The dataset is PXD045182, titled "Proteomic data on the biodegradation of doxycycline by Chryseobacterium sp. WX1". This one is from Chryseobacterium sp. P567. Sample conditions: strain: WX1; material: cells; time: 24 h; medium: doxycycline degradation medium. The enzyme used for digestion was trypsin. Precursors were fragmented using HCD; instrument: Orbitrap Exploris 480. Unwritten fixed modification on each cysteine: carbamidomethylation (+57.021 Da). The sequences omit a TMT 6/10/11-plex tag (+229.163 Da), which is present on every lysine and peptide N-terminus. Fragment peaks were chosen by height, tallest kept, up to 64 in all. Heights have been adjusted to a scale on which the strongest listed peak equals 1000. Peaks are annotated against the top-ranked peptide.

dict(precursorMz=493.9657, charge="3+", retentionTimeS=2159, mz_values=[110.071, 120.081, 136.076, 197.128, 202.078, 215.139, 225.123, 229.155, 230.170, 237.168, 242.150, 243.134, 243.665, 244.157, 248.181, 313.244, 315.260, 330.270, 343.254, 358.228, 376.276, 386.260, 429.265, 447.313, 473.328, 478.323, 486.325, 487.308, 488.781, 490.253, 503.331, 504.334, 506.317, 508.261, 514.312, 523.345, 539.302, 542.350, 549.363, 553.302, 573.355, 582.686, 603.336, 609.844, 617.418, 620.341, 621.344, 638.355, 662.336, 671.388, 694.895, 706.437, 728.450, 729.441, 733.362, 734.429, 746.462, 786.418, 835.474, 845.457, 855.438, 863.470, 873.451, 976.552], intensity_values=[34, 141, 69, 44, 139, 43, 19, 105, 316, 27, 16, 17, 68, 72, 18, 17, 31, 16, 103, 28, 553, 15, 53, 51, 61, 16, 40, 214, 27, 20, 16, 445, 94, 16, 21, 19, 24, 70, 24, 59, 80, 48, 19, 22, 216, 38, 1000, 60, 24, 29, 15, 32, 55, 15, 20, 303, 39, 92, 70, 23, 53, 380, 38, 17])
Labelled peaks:
376.28,y1 +K
504.33,y2 +Q
617.42,y3 +L
746.46,y4 +E
343.25,b1 +L
506.32,b2 +Y
621.34,b3 +D
734.43,b4 +I
863.47,b5 +E
976.55,b6 +L
486.33,y2-H2O
487.31,y2-NH3
244.16,y2-NH3^2
728.45,y4-H2O
729.44,y4-NH3
603.34,b3-H2O
845.46,b5-H2O
315.26,a1
478.32,a2
706.44,a4
835.47,a5
215.14,int IE-CO
225.12,int IE-H2O
242.15,int LQ
243.13,int IE
136.08,imm. Y
230.17,cleaved tag
Peptide: LYDIELQK, 0.99
Formula: C63[13C]8H116N12[15N]2O19; Precursor mass error: +0.2 ppm; Cleavages seen: 7 of 7; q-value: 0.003